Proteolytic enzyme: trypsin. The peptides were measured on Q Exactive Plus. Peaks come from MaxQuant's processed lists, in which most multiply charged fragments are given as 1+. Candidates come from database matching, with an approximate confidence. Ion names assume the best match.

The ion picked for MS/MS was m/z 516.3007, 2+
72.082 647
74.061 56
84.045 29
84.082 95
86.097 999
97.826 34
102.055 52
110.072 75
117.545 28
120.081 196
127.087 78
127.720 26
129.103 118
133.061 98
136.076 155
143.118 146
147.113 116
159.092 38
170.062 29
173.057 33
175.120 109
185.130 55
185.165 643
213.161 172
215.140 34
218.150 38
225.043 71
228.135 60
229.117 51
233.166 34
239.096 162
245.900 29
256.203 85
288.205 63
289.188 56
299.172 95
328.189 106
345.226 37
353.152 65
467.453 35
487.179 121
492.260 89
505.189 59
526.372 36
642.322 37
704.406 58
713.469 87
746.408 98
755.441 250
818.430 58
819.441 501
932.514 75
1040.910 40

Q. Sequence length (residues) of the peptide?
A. A total of 9 residues.

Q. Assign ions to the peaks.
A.
* 72.082 = imm. V
* 86.097 = imm. L/I
* 175.120 = y1
* 185.165 = a2
* 213.161 = b2
* 229.117 = LD internal
* 288.205 = y2
* 328.189 = b3
* 345.226 = y3
* 492.260 = y4
* 704.406 = y6
* 755.441 = y7-CH4SO
* 819.441 = y7

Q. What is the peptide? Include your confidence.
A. VLDLVM(+15.99)GLR
Assignment confidence: 99%
Other contenders: n/a